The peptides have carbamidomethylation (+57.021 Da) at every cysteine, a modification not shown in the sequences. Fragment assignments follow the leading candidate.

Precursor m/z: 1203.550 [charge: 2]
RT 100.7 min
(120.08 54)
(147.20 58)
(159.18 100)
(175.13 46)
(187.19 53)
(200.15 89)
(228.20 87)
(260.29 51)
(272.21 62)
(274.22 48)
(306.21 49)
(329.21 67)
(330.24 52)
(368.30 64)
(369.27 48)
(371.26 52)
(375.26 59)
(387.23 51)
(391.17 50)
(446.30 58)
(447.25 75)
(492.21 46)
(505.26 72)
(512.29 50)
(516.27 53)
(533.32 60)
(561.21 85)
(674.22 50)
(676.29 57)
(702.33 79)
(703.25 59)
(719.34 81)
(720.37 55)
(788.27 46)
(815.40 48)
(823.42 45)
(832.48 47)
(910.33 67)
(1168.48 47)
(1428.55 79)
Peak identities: 147.20 (y(1) +K), 260.29 (y(2) +L), 375.26 (y(3) +D), 446.30 (y(4) +A), 561.21 (y(5) +D), 676.29 (y(6) +D), 823.42 (y(7) +F), 910.33 (y(8) +S), 228.20 (b(2) +NL), 329.21 (b(3) +T), 533.32 (b(5) +GF), 719.34 (b(6) +W), 832.48 (b(7) +I), 368.30 (b(4)-H2O), 516.27 (b(5)-NH3), 702.33 (b(6)-NH3), 815.40 (b(7)-NH3), 200.15 (a(2)), 505.26 (a(5)), 120.08 (immonium F), 159.18 (immonium W)
Peptide candidates:
1. NLTGFWIM(+15.99)PDTGFSFDDADLK (0.99)
Modified residues: oxidation on M8 | Chemical formula: C110H156N24O35S | Matched intensity: 58% | Bond coverage: 13 of 20 | Stretches of unproven order: N1-L2, G4-F5, M8-F13

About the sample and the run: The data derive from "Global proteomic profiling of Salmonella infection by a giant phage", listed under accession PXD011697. Recorded for this sample: organism: Salmonella enterica serovar Typhimurium; material: cells; medium: M9CA medium with glucose. The enzyme used for digestion was trypsin. The data come from Orbitrap Fusion Lumos. Fragments were measured at unit resolution, so match them within 0.5 m/z.